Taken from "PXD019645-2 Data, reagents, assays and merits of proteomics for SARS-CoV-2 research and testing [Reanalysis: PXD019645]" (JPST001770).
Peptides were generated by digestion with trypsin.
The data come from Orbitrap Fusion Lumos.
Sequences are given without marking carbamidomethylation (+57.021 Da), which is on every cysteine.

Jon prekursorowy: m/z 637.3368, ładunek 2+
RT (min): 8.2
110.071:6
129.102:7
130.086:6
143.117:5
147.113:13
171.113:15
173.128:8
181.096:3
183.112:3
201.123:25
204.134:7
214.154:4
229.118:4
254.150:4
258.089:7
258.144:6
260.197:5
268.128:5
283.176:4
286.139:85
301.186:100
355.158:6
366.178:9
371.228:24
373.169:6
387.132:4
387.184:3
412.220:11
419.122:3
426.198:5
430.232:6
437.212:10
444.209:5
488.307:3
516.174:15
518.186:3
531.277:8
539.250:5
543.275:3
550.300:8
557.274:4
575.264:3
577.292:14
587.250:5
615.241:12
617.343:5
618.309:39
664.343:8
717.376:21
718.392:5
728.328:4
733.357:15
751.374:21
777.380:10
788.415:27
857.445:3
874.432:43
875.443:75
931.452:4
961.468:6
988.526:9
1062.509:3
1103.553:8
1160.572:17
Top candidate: LGDISAVSTEPGK
Probability: 99%
Could also be: none in contention
Modifications: none
Annotation: y1 = 147.113, y2 = 204.134, y3 = 301.186, y4 = 430.232, y5 = 531.277, y6 = 618.309, y7 = 717.376, y8 = 788.415, y9 = 875.443, y10 = 988.526, y11 = 1103.553, y12 = 1160.572, b2 = 171.113, b3 = 286.139, y1-H2O = 129.102, y1-NH3 = 130.086, y3-H2O = 283.176, y4-H2O = 412.220, y11-H2O^2 = 543.275, b3-H2O = 268.128, a2 = 143.117, a3 = 258.144, int. IS-CO = 173.128, int. IS-H2O = 183.112, int. IS = 201.123, int. ISAV = 371.228, int. GDIS = 373.169, int. DISA = 387.184
Probably co-isolated: LDHALNSPTSPCEEVIK (3+, m/z 637.31): b2 = 229.118, y2 = 260.197, b3 = 366.178, b4 = 437.212, y4 = 488.307, b5 = 550.300, b6 = 664.343, b7 = 751.374, y6 = 777.380, y7 = 874.432, y8 = 961.468, y9 = 1062.509